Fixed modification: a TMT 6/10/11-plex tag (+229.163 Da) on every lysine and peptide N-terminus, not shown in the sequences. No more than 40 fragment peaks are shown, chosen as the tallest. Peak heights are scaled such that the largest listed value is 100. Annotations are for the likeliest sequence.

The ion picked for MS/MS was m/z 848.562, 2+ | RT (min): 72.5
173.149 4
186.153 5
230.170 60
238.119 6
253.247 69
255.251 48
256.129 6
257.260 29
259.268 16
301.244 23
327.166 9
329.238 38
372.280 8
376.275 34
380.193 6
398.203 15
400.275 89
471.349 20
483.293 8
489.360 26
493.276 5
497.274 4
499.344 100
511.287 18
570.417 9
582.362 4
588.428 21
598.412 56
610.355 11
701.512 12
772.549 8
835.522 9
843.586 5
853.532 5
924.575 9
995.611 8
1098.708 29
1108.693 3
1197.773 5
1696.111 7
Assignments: 376.275 -> y1, 489.360 -> y2, 588.428 -> y3, 701.512 -> y4, 772.549 -> y5, 843.586 -> y6, 1098.708 -> y9, 1197.773 -> y10, 329.238 -> b1, 400.275 -> b2, 499.344 -> b3, 598.412 -> b4, 853.532 -> b7, 924.575 -> b8, 995.611 -> b9, 1108.693 -> b10, 570.417 -> y3-H2O, 835.522 -> b7-H2O, 301.244 -> a1, 372.280 -> a2, 471.349 -> a3, 1696.111 -> parent, 238.119 -> internal PSA-H2O, 256.129 -> internal PSA, 327.166 -> internal PSAA, 398.203 -> internal PSAAA, 511.287 -> internal PSAAAL, 230.170 -> whole tag
Peptide candidates:
- VAVVPSAAALVIK (0.99)
PTMs: only the fixed ones | Formula: C74[13C]8H144N16[15N]2O19 | Share of listed intensity explained: 75%

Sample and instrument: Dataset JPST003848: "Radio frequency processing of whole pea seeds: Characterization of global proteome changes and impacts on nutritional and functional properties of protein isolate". organism=Lathyrus oleraceus subsp. oleraceus. Conditions of this sample: material: seed protein isolate. The digest was prepared with trypsin. The mass spectrometer was Q Exactive.